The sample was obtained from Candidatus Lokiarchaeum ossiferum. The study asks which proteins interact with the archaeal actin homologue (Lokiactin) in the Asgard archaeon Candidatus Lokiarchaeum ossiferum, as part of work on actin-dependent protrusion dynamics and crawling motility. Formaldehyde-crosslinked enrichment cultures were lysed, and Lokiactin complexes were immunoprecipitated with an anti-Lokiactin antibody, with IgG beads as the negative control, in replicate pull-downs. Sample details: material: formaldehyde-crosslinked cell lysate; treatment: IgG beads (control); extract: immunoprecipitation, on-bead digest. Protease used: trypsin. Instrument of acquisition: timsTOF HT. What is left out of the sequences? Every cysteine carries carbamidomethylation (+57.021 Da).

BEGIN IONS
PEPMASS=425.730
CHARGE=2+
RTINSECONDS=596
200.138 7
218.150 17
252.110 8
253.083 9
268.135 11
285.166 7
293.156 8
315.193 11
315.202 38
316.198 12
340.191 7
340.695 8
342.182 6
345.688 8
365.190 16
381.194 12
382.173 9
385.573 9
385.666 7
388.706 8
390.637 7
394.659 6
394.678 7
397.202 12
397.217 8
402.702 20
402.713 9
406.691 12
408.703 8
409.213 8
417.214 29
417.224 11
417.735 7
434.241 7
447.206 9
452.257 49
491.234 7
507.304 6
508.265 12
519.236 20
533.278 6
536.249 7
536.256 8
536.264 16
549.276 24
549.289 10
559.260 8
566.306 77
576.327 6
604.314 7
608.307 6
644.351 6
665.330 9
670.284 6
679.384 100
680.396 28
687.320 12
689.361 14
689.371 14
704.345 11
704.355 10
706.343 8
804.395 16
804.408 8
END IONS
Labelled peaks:
200.138  y2-H2O
218.150  y2
252.110  int. NH
315.202  y3
365.190  int. LNH
382.173  b4-NH3
388.706  y7-NH3 2+
397.217  y7 2+
417.214  parent-NH3 2+
452.257  y4
508.265  a5
519.236  b5-NH3
536.256  b5
549.276  y5-NH3
566.306  y5
679.384  y6
687.320  b7-NH3
704.345  b7
Leading candidate: GNLNHPAK, probability 99%
PTMs: none
Formula: C36H59N13O11
Calculated monoisotopic mass: 849.4457 Da
Cleavages seen: 7 of 7
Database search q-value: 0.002
From protein: Tungsten-containing aldehyde ferredoxin oxidoreductase (NEF87_000081, A0ABY6HJT9)
Residues: 248-255
Taxon: Candidatus Lokiarchaeum
Measured neutral mass: 849.445 Da